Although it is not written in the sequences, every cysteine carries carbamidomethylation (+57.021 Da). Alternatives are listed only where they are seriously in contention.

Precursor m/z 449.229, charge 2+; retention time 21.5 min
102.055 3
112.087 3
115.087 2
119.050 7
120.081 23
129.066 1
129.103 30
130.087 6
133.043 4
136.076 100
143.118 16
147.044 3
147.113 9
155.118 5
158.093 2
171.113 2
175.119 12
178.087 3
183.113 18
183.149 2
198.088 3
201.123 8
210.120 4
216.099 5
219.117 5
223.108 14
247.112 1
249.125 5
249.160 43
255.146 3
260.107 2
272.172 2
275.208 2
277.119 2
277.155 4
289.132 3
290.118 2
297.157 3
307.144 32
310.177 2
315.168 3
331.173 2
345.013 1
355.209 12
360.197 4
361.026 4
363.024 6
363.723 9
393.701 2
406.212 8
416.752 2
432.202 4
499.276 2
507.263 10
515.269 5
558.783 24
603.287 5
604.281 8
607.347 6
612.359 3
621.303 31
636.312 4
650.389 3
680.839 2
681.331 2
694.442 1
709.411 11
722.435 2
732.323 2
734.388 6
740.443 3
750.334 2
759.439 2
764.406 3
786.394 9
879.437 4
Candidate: YINTVCK - 99%
Chemical formula: C39H64N10O12S; Monoisotopic mass: 896.4426 Da; Cleavages seen: 6 of 6; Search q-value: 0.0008; Stretches of unproven order: none
Assigned peaks: y(1)-18 = 129.103 | y(1)-17 = 130.087 | C(cam) immonium = 133.043 | Y immonium = 136.076 | y(1) = 147.113 | internal-TV-18 = 183.113 | internal-NT-18 = 198.088 | internal-TV = 201.123 | internal-NT = 216.099 | a(2) = 249.160 | internal-VC = 260.107 | b(2) = 277.155 | y(2)-18 = 289.132 | y(2)-17 = 290.118 | internal-NTV-18 = 297.157 | y(2) = 307.144 | internal-NTV = 315.168 | y(3) = 406.212 | y(4) = 507.263 | y(5)-18 = 603.287 | y(5)-17 = 604.281 | y(5) = 621.303 | y(6) = 734.388

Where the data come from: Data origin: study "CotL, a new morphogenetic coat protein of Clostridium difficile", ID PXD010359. Species: Clostridioides difficile 630. The sample: strain: 630; material: spores; extract: total spore proteins, urea 8 M. Peptides were generated by digestion with trypsin. Spectra were recorded on Q Exactive HF using HCD fragmentation.